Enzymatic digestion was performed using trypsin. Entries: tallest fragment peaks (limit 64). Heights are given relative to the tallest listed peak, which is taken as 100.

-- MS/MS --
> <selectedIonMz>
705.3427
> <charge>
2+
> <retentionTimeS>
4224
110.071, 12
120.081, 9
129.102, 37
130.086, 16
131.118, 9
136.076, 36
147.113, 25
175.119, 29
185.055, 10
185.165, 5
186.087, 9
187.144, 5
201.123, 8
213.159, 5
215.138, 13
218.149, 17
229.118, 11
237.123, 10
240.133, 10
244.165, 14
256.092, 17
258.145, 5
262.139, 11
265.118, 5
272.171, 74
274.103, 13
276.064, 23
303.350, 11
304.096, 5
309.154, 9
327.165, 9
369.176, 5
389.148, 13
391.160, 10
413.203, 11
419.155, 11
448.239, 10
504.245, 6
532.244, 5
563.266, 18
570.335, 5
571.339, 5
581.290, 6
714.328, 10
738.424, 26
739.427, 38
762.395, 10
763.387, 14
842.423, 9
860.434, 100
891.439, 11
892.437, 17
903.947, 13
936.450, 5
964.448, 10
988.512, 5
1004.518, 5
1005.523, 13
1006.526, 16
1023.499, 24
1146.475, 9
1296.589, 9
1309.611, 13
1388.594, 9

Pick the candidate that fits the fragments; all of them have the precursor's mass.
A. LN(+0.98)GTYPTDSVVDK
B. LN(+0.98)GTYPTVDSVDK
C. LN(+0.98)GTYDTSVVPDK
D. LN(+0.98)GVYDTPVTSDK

Answer: B

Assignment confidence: 99%
Labelled peaks: [(860.434, "y8"), (129.102, "y1-H2O"), (136.076, "imm(Y)"), (147.113, "y1"), (1023.499, "y9"), (563.266, "y5"), (256.092, "internal N(+0.98)GT-H2O"), (130.086, "y1-NH3"), (763.387, "y7"), (274.103, "internal N(+0.98)GT"), (229.118, "b2"), (413.203, "internal PTVD"), (262.139, "y2"), (448.239, "y4"), (1296.589, "y12"), (842.423, "y8-H2O"), (201.123, "a2"), (258.145, "a3"), (369.176, "b4-H2O"), (532.244, "b5-H2O")]